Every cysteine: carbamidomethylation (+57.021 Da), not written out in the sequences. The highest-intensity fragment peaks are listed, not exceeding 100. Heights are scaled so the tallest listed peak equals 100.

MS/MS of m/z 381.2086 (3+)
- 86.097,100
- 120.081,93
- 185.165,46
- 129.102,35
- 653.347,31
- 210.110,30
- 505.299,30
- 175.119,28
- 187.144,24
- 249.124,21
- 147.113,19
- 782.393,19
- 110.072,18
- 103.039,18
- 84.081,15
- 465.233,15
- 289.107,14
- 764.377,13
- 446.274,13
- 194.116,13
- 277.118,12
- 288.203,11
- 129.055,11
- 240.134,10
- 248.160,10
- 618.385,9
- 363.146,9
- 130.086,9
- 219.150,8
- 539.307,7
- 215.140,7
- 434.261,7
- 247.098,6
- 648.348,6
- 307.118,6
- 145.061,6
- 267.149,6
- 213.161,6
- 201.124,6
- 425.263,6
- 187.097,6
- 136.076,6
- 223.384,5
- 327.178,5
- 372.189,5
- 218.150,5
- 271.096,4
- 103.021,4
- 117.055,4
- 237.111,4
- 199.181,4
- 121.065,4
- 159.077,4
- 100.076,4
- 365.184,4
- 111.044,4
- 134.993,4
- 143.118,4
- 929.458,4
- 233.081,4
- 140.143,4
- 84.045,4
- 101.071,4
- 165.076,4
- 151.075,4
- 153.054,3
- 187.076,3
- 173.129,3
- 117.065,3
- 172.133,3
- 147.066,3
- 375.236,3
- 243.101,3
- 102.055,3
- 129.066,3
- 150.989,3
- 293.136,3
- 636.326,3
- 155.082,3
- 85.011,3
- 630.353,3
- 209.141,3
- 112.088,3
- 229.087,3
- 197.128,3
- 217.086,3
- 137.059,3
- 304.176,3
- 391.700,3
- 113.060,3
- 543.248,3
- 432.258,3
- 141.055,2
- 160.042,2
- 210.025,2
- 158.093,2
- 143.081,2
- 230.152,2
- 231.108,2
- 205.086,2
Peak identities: 84.05 (imm E-H2O), 86.10 (imm L/I), 102.06 (imm E), 110.07 (imm H), 112.09 (imm R-NH3), 120.08 (imm F), 158.09 (y1-NH3), 175.12 (y1), 185.17 (a2), 213.16 (b2), 249.12 (internal FE-CO), 277.12 (internal FE), 288.20 (y2), 327.18 (y5++), 391.70 (y6++), 425.26 (y3), 465.23 (y7++), 539.31 (y4), 636.33 (y5-NH3), 653.35 (y5), 764.38 (y6-H2O), 782.39 (y6), 929.46 (y7)
Best match: LVFENNHLR [0.99]
Modified residues: none
Calculated monoisotopic mass: 1140.6040 Da
Precursor error: -0.0 ppm
Matched intensity: 47%
Cleavages seen: 7 of 8
From protein: Decapping nuclease RAI1 (RAI1, P53063)
Position in protein: 346-354
Species: Saccharomyces cerevisiae
Order not fixed by the main ion series: L1-V2

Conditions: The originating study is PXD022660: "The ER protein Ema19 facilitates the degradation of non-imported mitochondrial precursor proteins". Organisms in this study: Chlamydomonas reinhardtii and Saccharomyces cerevisiae. Conditions of this sample: material: cell lysate; medium: full medium with 2% glucose; extract: GFP-Trap co-immunoprecipitation, on-bead tryptic digest. The enzyme used for digestion was trypsin. Recorded on Q Exactive HF. Fragment m/z values are singly charged equivalents where a charge could be assigned, and as recorded otherwise.